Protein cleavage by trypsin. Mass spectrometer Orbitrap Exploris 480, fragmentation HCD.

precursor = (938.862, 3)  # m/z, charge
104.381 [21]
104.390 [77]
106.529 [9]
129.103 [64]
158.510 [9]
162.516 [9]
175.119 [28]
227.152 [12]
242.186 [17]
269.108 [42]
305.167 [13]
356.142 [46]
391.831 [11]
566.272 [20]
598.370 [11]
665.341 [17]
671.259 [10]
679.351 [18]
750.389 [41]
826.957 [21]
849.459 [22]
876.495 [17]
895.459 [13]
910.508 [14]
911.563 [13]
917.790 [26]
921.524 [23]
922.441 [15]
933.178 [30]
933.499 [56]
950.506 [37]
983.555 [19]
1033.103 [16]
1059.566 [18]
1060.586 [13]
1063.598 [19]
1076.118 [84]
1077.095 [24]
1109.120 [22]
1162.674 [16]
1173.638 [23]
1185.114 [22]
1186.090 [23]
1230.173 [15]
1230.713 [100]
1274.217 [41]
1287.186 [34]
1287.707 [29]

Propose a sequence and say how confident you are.
#1 IKNLEVN[Deamidated]GKPVKDTDVLTVAINNYR (0.85)
#2 another sequence or form (0.15)

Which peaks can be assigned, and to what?
- 175.119: y1
- 566.272: y4
- 679.351: y5
- 750.389: y6
- 849.459: y7
- 950.506: y8
- 1063.598: y9
- 1162.674: y10
- 1059.566: y19^2+
- 1173.638: y21^2+
- 1230.173: y22^2+
- 1287.186: y23^2+
- 242.186: b2
- 826.957: b15^2+
- 876.495: b16^2+
- 983.555: b18^2+
- 933.178: precursor-17^3+